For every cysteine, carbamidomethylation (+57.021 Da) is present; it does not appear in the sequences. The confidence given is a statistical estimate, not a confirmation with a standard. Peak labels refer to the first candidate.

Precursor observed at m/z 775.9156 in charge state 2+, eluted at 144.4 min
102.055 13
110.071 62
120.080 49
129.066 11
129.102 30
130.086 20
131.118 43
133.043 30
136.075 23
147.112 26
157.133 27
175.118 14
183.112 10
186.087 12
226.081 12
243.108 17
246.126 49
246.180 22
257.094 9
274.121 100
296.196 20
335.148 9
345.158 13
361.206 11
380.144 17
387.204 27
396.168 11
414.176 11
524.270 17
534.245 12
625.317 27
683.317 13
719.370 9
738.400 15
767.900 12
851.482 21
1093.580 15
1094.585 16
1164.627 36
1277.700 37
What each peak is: {"y1 +K": 147.112, "y2 +V": 246.180, "y3 +D": 361.206, "y4 +Y": 524.270, "y5 +T": 625.317, "y6 +L": 738.400, "y7 +L": 851.482, "y9 +NQ": 1093.580, "y10 +A": 1164.627, "y11 +L": 1277.700, "y12 2+ +C": 719.370, "b2 +IC": 274.121, "b3 +L": 387.204, "y1-H2O": 129.102, "y1-NH3": 130.086, "b6-NH3": 683.317, "a2": 246.126, "internal-AN": 186.087, "internal-NQ": 243.108, "internal-CLA": 345.158, "internal-TYD": 380.144, "Imm-C(cam)": 133.043, "Imm-Y": 136.075, "y9 isotope": 1094.585}
Likeliest peptide: ICLANQLLTYDVK
Confidence: 99%
Share of listed intensity explained: 65% | Neutral mass: 1549.817 Da

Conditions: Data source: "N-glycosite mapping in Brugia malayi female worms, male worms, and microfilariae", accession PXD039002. The specimen is from Brugia malayi. The sample: material: whole worms; time: adult male; treatment: PNGase F deglycosylation in 18O water; extract: total tryptic peptides (no enrichment). Cleaved with trypsin. Tandem mass spectra were obtained on Q Exactive.